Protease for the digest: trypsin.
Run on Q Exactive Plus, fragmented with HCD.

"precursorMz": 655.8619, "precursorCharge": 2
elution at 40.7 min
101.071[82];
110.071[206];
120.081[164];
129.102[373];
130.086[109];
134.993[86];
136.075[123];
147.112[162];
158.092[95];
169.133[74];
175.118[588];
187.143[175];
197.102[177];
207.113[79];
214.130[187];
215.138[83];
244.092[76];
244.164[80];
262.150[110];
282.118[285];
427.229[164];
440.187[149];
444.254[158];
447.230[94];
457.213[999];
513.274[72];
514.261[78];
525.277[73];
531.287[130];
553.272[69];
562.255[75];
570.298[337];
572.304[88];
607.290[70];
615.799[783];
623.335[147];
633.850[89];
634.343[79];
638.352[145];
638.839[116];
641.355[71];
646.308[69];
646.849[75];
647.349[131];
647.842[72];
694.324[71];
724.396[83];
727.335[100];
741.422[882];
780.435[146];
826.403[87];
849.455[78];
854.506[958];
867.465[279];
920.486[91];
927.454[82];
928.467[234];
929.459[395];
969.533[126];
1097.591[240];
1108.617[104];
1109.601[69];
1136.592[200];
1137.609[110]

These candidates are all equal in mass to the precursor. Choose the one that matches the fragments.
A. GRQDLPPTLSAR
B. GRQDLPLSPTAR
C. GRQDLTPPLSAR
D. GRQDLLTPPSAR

Best fit: B
Counting the matched b and y ions gives 9 for A, 13 for B, 9 for C and 9 for D.

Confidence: confident, 99%
Interpreted peaks:
457.213: b4
854.506: y8
741.422: y7
175.118: y1
570.298: b5
867.465: b8
1097.591: y10
1136.592: b11
214.130: b2
197.102: b2-NH3
427.229: y4-NH3
444.254: y4
440.187: b4-NH3
780.435: b7
647.349: precursor-NH3^2+
531.287: y5
969.533: y9
158.092: y1-NH3
724.396: y7-NH3
101.071: imm Q
514.261: y5-NH3
849.455: b8-H2O
244.092: internal QD
646.849: precursor-H2O^2+
513.274: y5-H2O
553.272: b5-NH3